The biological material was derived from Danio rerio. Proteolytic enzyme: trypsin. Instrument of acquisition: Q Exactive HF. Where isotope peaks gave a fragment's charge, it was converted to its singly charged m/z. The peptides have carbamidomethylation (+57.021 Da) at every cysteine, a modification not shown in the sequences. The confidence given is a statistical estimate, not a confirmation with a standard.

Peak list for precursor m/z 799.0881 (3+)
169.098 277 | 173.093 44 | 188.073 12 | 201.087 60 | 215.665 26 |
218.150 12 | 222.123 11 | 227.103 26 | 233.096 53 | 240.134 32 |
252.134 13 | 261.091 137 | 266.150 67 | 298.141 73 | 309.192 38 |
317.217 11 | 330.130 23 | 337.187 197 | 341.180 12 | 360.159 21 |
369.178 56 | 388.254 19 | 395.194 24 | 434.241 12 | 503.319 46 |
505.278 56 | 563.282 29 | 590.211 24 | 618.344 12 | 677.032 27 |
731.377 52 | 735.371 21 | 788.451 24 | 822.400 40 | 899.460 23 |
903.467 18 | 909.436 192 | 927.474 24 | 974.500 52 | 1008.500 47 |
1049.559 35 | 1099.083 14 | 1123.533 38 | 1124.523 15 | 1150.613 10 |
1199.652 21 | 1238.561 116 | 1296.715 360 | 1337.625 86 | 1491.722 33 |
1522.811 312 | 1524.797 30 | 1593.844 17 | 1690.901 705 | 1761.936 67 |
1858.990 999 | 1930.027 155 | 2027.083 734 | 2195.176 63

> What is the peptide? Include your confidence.
AEPAPAPAPAPEPPKADAVDLSGVK
How sure: confident, 99%
Close rivals: none

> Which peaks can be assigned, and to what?
m/z 503.319: y5
m/z 618.344: y6
m/z 788.451: y8
m/z 903.467: y9
m/z 1199.652: y12
m/z 1296.715: y13
m/z 1522.811: y15
m/z 1593.844: y16
m/z 1690.901: y17
m/z 1761.936: y18
m/z 1858.990: y19
m/z 1930.027: y20
m/z 2027.083: y21
m/z 1049.559: y22^2+
m/z 2195.176: y23
m/z 201.087: b2
m/z 298.141: b3
m/z 369.178: b4
m/z 173.093: a2
m/z 341.180: a4
m/z 169.098: int PA
m/z 227.103: int EP
m/z 240.134: int APA
m/z 266.150: int PAP
m/z 337.187: int PAPA
m/z 395.194: int EPAP
m/z 434.241: int PAPAP
m/z 505.278: int PAPAPA
m/z 563.282: int PAPAPE